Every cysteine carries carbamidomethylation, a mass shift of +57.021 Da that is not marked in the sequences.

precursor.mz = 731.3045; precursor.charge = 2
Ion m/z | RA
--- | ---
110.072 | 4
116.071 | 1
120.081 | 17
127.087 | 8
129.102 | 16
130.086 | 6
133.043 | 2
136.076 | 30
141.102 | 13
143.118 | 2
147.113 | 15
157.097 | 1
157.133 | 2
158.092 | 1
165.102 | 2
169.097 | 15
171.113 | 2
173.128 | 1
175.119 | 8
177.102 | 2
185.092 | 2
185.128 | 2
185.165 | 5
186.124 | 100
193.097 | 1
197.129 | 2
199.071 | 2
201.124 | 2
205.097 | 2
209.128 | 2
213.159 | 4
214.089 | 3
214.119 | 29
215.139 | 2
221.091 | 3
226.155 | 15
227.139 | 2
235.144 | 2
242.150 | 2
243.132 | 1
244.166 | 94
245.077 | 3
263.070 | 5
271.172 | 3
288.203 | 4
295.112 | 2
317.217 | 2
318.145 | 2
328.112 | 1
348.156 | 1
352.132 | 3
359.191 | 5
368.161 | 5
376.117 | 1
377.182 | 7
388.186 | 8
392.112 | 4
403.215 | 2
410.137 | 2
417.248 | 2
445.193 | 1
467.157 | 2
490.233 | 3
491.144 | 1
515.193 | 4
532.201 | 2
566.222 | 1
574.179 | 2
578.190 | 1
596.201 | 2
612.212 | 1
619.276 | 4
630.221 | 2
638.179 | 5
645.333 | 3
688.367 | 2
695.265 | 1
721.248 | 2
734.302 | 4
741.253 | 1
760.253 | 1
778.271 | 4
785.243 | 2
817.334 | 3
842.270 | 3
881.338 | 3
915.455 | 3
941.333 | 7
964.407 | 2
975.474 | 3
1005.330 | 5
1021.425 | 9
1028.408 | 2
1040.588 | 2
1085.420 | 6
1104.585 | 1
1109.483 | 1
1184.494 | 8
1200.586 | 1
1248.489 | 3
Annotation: 186.124 (a2); 244.166 (y2); 136.076 (imm(Y)); 214.119 (b2); 120.081 (imm(F)); 129.102 (y1-H2O); 147.113 (y1); 226.155 (y2-H2O); 1021.425 (y9-CH4SO); 1184.494 (y10-CH4SO); 377.182 (b3); 1085.420 (y9); 130.086 (y1-NH3); 368.161 (int. YGF); 359.191 (y3); 263.070 (int. M[Oxidation]D); 734.302 (y6); 619.276 (y5); 515.193 (int. YGFM[Oxidation]); 392.112 (int. M[Oxidation]DE); 221.091 (int. YG); 1248.489 (y10); 881.338 (y7); 817.334 (y7-CH4SO); 490.233 (y4); 245.077 (int. DE); 352.132 (int. GFM[Oxidation]); 964.407 (y8-CH4SO); 295.112 (int. FM[Oxidation]); 177.102 (int. GF-CO); 467.157 (int. GFM[Oxidation]D); 410.137 (int. FM[Oxidation]D); 205.097 (int. GF); 227.139 (y2-NH3); 1028.408 (y8); 376.117 (int. DEM); 491.144 (int. DEMD); 193.097 (int. YG-CO)
Interpretation: NVYGFM[Oxidation]DEMDPK
ID confidence: 99%
Mods: oxidation on M6; Molecular formula: C63H92N14O22S2; Calculated mass: 1460.5952 Da; Precursor mass error: -0.5 ppm; Intensity explained: 70%; Backbone bonds with an ion: 10 of 11; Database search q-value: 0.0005; Protein: Reticulocalbin-3 (LOC118263435, A0A2H1WQL7); Protein positions: 131-142; Organism: Spodoptera frugiperda; Observed mass: 1460.594 Da; Order not shown by the fragments: N1-V2

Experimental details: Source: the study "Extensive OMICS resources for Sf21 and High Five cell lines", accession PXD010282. Species listed for the study: Spodoptera frugiperda and Trichoplusia ni. Experimental condition: strain: Sf21; material: cells; extract: tryptic peptides, high pH reversed-phase prefractionated; method: MaxQuant Andromeda peak list, HCD FTMS. Cleaved with trypsin. Fragments with a clear isotope pattern were recalculated as singly charged ions.